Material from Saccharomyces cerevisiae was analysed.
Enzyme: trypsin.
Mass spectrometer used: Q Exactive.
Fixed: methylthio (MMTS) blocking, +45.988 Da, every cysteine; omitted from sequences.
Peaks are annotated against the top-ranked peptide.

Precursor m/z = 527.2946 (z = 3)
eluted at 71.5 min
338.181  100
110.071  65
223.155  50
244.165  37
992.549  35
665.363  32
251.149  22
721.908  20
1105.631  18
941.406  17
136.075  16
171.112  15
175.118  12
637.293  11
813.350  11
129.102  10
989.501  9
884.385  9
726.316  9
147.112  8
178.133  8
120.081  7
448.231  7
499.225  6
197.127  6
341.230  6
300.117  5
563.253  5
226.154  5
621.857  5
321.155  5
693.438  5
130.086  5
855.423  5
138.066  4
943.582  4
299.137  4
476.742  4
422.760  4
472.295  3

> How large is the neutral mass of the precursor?
From (m/z − 1.00728) × 3 we get 1578.862 Da.

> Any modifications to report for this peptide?
No, nothing to report.

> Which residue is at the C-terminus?
Arginine, R.

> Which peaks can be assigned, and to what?
immonium H 110.071, immonium Y 136.075, y1 175.118, internal VP 197.127, a2 223.155, b2 251.149, internal PSD 300.117, y2-NH3 321.155, y2 338.181, internal ALR 341.230, b8²⁺ 422.760, b9²⁺ 472.295, y5 637.293, y12²⁺ 665.363, y13²⁺ 721.908, b9 943.582, y9 989.501

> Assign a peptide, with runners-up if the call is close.
HIALRPGVVPSDYR
Confidence: secure, 99%
Lower-ranked matches: none

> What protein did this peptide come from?
SED5-binding protein 2 (SFB2, P53953), residues 676 to 689.